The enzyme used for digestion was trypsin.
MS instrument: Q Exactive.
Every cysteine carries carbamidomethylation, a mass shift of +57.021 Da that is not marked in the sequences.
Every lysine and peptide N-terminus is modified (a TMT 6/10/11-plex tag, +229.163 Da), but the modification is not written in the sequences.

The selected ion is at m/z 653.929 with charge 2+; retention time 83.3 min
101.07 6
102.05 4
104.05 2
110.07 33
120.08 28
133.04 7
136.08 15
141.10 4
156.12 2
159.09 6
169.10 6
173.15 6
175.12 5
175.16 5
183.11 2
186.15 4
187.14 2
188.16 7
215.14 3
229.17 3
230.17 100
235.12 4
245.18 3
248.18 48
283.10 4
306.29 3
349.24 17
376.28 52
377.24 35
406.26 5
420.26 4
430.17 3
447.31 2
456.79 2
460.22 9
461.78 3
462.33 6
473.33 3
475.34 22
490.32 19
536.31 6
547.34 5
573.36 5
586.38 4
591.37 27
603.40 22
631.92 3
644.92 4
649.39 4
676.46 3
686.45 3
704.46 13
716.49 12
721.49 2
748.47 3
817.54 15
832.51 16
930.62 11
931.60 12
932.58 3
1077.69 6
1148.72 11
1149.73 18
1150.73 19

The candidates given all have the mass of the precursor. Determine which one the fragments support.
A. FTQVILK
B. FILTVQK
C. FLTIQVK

Option C.

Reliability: 99%
Identified fragments: 230.17 [whole tag] | 376.28 [y1] | 377.24 [b1] | 120.08 [imm F] | 591.37 [b3] | 475.34 [y2] | 603.40 [y3] | 490.32 [b2] | 349.24 [a1] | 832.51 [b5] | 817.54 [y5] | 704.46 [b4] | 716.49 [y4] | 930.62 [y6] | 101.07 [imm Q] | 462.33 [a2] | 573.36 [b3-H2O] | 644.92 [prec-H2O^2] | 215.14 [internal LT] | 676.46 [a4] | 686.45 [b4-H2O] | 187.14 [internal LT-CO]